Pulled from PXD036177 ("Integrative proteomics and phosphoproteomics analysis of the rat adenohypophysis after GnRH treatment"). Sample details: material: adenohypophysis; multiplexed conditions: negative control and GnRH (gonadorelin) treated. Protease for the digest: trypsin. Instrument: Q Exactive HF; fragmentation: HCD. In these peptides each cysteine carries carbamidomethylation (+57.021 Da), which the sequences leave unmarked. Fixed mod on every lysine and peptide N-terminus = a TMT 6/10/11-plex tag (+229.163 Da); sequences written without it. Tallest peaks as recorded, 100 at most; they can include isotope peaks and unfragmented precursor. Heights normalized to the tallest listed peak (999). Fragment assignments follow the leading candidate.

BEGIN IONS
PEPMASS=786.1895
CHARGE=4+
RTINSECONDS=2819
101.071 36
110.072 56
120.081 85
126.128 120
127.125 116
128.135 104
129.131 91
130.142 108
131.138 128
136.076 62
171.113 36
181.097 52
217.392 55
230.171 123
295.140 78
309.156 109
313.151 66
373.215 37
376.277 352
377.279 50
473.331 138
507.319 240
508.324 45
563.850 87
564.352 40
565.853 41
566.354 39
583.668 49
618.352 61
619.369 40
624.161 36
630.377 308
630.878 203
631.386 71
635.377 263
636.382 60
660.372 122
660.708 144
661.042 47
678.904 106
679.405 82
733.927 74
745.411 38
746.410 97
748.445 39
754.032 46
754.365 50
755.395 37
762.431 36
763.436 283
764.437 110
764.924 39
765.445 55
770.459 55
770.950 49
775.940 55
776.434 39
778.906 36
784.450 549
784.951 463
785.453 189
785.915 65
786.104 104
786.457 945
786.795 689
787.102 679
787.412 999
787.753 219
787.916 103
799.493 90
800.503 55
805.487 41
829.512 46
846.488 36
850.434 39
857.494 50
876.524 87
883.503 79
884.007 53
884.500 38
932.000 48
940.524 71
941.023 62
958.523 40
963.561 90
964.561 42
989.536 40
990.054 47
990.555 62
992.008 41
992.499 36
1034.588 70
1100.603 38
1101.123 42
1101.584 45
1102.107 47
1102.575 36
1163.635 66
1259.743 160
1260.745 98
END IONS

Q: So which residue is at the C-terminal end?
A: Residue: lysine (K).

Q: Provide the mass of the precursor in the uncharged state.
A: 3140.729 Da, from (m/z − 1.00728) × 4.

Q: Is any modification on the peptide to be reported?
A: None.

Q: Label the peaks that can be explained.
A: 376.277 y1 | 507.319 y2 | 635.377 y3 | 763.436 y4 | 876.524 y5 | 963.561 y6 | 1034.588 y7 | 1163.635 y8 | 565.853 b6²⁺ | 1259.743 b7 | 630.377 b7²⁺ | 678.904 b8²⁺ | 784.450 b10²⁺ | 883.503 b12²⁺ | 940.524 b13²⁺ | 990.054 b14²⁺ | 618.352 y3-NH3 | 746.410 y4-NH3 | 775.940 b10-NH3²⁺ | 932.000 b13-NH3²⁺ | 295.140 internal-NPT-H2O | 309.156 internal-PPN | 313.151 internal-NPT | 101.071 Imm-Q | 120.081 Imm-F | 230.171 tag ion | 126.128 reporter ion | 127.125 reporter ion | 128.135 reporter ion | 129.131 reporter ion | 130.142 reporter ion | 131.138 reporter ion | 377.279 y1+i | 508.324 y2+i | 566.354 b6²⁺+i | 630.878 b7²⁺+i | 636.382 y3+i | 679.405 b8²⁺+i | 764.437 y4+i | 765.445 y4+2i | 776.434 b10-NH3²⁺+i | 784.951 b10²⁺+i | 785.453 b10²⁺+2i | 884.007 b12²⁺+i | 941.023 b13²⁺+i | 964.561 y6+i | 990.555 b14²⁺+i | 1260.745 b7+i

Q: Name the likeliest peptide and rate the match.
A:
1. AKPVFEEPPNPTNVEASLQQMK [99%]

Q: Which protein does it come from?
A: Tropomodulin-2 (Tmod2, P70566), residues 172 to 193.